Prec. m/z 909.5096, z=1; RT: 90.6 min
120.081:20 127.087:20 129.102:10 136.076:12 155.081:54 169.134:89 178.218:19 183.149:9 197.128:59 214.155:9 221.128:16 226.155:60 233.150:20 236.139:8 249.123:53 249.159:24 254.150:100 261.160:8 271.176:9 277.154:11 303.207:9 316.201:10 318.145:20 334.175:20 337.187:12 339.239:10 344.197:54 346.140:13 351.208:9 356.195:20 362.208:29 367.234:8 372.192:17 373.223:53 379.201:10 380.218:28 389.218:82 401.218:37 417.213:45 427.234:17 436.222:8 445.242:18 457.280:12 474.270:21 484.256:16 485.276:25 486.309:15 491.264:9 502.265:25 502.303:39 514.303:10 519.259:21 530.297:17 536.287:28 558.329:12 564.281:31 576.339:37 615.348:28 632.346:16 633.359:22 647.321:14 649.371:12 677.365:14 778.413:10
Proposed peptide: IYGPVFTL
ID confidence: 0.99
Modified residues: none
Formula: C46H68N8O11
Mass error: +1.7 ppm
Intensity explained: 23%
Observed mass: 908.502 Da
Residues whose order the peaks leave open: I1-Y2, P4-V5
Explained peaks: [(233.150, "y2"), (380.218, "y3"), (576.339, "y5"), (633.359, "y6"), (277.154, "b2"), (334.175, "b3"), (530.297, "b5"), (677.365, "b6"), (778.413, "b7"), (362.208, "y3-H2O"), (558.329, "y5-H2O"), (615.348, "y6-H2O"), (249.159, "a2"), (502.303, "a5"), (649.371, "a6"), (120.081, "Imm-F"), (136.076, "Imm-Y")]

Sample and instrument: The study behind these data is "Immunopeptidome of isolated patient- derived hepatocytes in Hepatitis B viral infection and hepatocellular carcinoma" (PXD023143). The sample was obtained from Homo sapiens. The sample: extract: HLA-I bound peptides (immunoprecipitation). Note that the peptides were measured with no protease digestion. Acquisition: HCD on Orbitrap Fusion Lumos.